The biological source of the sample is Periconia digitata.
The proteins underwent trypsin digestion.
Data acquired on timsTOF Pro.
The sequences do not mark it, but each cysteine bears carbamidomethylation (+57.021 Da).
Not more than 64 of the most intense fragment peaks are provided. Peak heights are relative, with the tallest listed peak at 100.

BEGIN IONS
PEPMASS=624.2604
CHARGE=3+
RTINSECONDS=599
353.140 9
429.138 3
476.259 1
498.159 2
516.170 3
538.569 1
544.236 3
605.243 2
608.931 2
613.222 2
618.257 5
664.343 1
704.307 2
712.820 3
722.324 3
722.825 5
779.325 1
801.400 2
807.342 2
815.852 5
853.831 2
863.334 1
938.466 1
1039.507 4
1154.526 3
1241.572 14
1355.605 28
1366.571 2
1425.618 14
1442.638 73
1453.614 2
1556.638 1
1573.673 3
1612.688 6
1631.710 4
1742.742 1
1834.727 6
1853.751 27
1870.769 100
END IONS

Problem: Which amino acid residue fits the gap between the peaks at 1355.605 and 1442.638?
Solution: The observed gap, 87.033, agrees with the residue mass of serine (S), 87.032.

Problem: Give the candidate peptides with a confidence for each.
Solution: (pyro)-QEGMSNSDTHHTSEISK (prob. 99%)

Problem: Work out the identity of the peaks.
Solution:
664.343,y6
801.400,y7
938.466,y8
1039.507,y9
1154.526,y10
1241.572,y11
1355.605,y12
1442.638,y13
1573.673,y14
815.852,y15 2+
544.236,y15 3+
429.138,b4
516.170,b5
1425.618,y13-NH3
712.820,y13-H2O 2+
1556.638,y14-NH3
1612.688,y15-H2O
807.342,y15-NH3 2+
498.159,b5-H2O
853.831,b16-H2O 2+
618.257,p-H2O 3+
1870.769,p